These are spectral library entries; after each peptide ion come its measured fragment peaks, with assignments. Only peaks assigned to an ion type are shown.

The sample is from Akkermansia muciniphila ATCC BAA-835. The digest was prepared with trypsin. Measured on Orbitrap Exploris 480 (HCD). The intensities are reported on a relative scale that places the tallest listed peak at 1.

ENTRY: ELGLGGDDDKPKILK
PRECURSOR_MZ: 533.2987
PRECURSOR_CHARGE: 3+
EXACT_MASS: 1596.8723
M/Z	RelativeIntensity	label
102.055	0.078	a1
129.102	0.278	y1-H2O
130.086	0.078	y1-NH3
143.118	0.279	int LG-CO
147.113	0.181	y1
171.113	0.094	int LG
215.139	0.435	a2
225.123	0.163	b2-H2O
226.155	0.032	int KP
230.077	0.029	int GGD
243.134	0.062	b2
260.197	0.127	y2
300.155	0.034	b3
345.104	0.036	int GGDD
373.280	0.033	y3
421.280	0.031	y7++
478.792	0.063	y8++
536.306	0.049	y9++
564.817	0.151	y10++
584.323	0.105	y11-H2O++
593.327	1.000	y11++
598.430	0.162	y5
649.870	0.087	y12++
669.378	0.042	y13-H2O++
678.380	0.378	y13++
726.527	0.070	y6
841.559	0.041	y7
956.580	0.032	y8
1185.643	0.079	y11
//
Match confidence: very strong, 99%

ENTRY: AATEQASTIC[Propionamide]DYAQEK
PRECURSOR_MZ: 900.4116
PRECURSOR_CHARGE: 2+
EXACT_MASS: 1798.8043
M/Z	RelativeIntensity	label
143.081	0.113	b2
226.119	0.179	b3-H2O
244.129	0.186	b3
276.155	0.107	y2
287.135	1.000	int QAS
355.160	0.272	b4-H2O
359.157	0.198	int TEQ
373.170	0.114	b4
386.203	0.403	y3-H2O
404.214	0.146	y3
430.192	0.133	int ATEQ
475.251	0.281	y4
483.215	0.136	b5-H2O
501.230	0.179	b5
554.257	0.139	b6-H2O
572.266	0.194	b6
638.314	0.321	y5
753.338	0.221	y6
855.425	0.128	b9-H2O
927.388	0.813	y7
1040.471	0.360	y8
1141.522	0.410	y9
1228.552	0.778	y10
1299.586	0.567	y11
1410.623	0.138	y12-NH3
1427.649	0.152	y12
//
Match confidence: strong, 90%

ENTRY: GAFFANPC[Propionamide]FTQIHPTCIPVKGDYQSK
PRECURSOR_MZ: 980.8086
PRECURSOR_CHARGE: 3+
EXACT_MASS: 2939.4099
M/Z	RelativeIntensity	label
101.071	0.060	a2
110.071	0.070	Imm-H
120.081	0.590	Imm-F
129.102	0.183	y1-H2O
219.112	0.054	int AF
267.149	0.089	int FF-CO
276.134	0.333	b3
295.144	0.072	int FF
333.155	0.062	int FAN
366.180	0.061	int AFF
395.208	0.092	a4
423.203	0.095	b4
466.244	0.123	a5
494.239	0.108	b5
525.266	0.123	y4
591.256	0.090	b6-NH3
648.281	0.070	int PC[Propionamide]FTQ
697.315	0.111	y6
718.365	0.067	y13++
761.365	0.108	int PC[Propionamide]FTQI
778.388	0.134	y14-NH3++
825.412	0.095	y7
957.992	0.081	y17++
1021.531	0.214	y9
1031.527	0.083	y18++
1118.558	0.103	y19++
1158.070	0.053	y20-H2O++
1158.568	0.130	y20-NH3++
1167.077	1.000	y20++
1215.586	0.079	y21-NH3++
1224.098	0.249	y21++
1259.619	0.164	y22++
1435.726	0.280	y13
1572.786	0.099	y14
//
Match confidence: strong, 90%